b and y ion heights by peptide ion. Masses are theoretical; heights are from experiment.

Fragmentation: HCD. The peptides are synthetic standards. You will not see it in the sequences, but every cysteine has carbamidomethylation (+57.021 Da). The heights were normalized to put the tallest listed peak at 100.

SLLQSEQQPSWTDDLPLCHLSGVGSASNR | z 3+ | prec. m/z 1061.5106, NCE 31
175.119 5 y1, 201.123 40 b2, 289.162 4 y2, 314.207 23 b3, 376.194 3 y3, 442.266 11 b4, 447.231 1 y4, 529.298 9 b5,
534.263 5 y5, 542.778 7 y11^2+, 591.284 14 y6, 622.794 1 y12^2+, 658.341 9 b6, 690.353 2 y7, 727.862 23 y14^2+, 747.374 12 y8,
784.404 21 y15^2+, 786.399 12 b7, 834.406 18 y9, 841.918 4 y16^2+, 899.431 6 y17^2+, 914.458 14 b8, 947.490 5 y10, 949.955 6 y18^2+,
1042.995 5 y19^2+, 1084.549 8 y11, 1086.511 6 y20^2+, 1098.543 1 b10, 1118.521 2 b19^2+, 1135.037 100 y21^2+, 1199.066 6 y22^2+, 1244.580 5 y12,
1263.095 4 y23^2+, 1284.622 1 b11, 1327.617 8 y24^2+, 1357.664 1 y13, 1368.650 1 b25^2+, 1371.133 22 y25^2+, 1404.169 1 b26^2+, 1435.162 1 y26^2+,
1447.685 1 b27^2+, 1454.717 13 y14, 1491.704 1 y27^2+, 1567.801 6 y15, 1682.828 3 y16, 1797.855 1 y17

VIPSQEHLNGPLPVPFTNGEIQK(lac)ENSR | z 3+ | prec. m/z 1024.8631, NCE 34
175.119 28 y1, 213.160 14 b2, 262.151 9 y2, 376.194 13 y3, 397.245 4 b4, 505.237 19 y4, 674.329 5 y11^2+, 705.353 26 y5,
791.405 5 b7, 796.389 25 y13^2+, 833.411 29 y6, 904.489 7 b8, 946.495 17 y7, 1018.532 8 b9, 1075.538 27 y8, 1075.553 27 b10,
1132.559 34 y9, 1172.606 8 b11, 1246.602 23 y10, 1285.690 18 b12, 1347.650 42 y11, 1481.811 10 b14, 1494.718 16 y12, 1591.771 100 y13,
1787.892 9 y15

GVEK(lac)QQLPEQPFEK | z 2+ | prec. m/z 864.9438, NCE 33
147.113 4 y1, 157.097 11 b2, 276.155 11 y2, 286.140 5 b3, 423.224 7 y3, 437.719 1 y7^2+, 486.256 13 b4, 520.277 90 y4,
614.314 7 b5, 648.335 8 y5, 742.373 3 b6, 777.378 4 y6, 855.457 7 b7, 874.430 100 y7, 987.515 25 y8, 1115.573 10 y9,
1209.611 3 b10, 1243.632 7 y10, 1443.748 3 y11, 1572.790 5 y12, 1582.775 1 b13

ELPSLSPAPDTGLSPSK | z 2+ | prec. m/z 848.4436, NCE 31
147.113 38 y1, 243.134 23 b2, 331.198 22 y3, 340.187 6 b3, 418.230 19 y4, 427.219 10 b4, 531.314 9 y5, 535.280 15 y11^2+,
578.796 7 y12^2+, 588.335 6 y6, 635.338 10 y13^2+, 689.383 20 y7, 727.380 10 y15^2+, 901.463 49 y9, 1069.552 100 y11, 1108.552 2 b11,
1156.584 61 y12, 1269.668 4 y13, 1356.701 17 y14, 1453.753 9 y15

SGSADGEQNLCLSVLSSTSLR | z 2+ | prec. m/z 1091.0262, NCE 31
145.061 3 b2, 175.119 31 y1, 232.093 14 b3, 288.203 7 y2, 303.130 3 b4, 375.235 17 y3, 418.157 19 b5, 475.178 3 b6,
476.283 17 y4, 563.315 30 y5, 604.221 17 b7, 650.347 77 y6, 668.369 1 y12^2+, 732.279 14 b8, 763.431 71 y7, 789.419 1 y14^2+,
846.322 10 b9, 862.499 35 y8, 949.531 83 y9, 959.406 26 b10, 975.483 3 y18^2+, 1019.000 1 y19^2+, 1047.510 3 y20^2+, 1062.615 40 y10,
1119.437 7 b11, 1222.646 100 y11, 1232.521 3 b12, 1319.553 3 b13, 1335.730 48 y12, 1418.622 2 b14, 1449.773 35 y13, 1531.706 2 b15,
1577.832 21 y14, 1618.738 1 b16, 1705.770 1 b17, 1706.874 4 y15, 1763.896 8 y16, 1806.817 1 b18, 1878.923 3 y17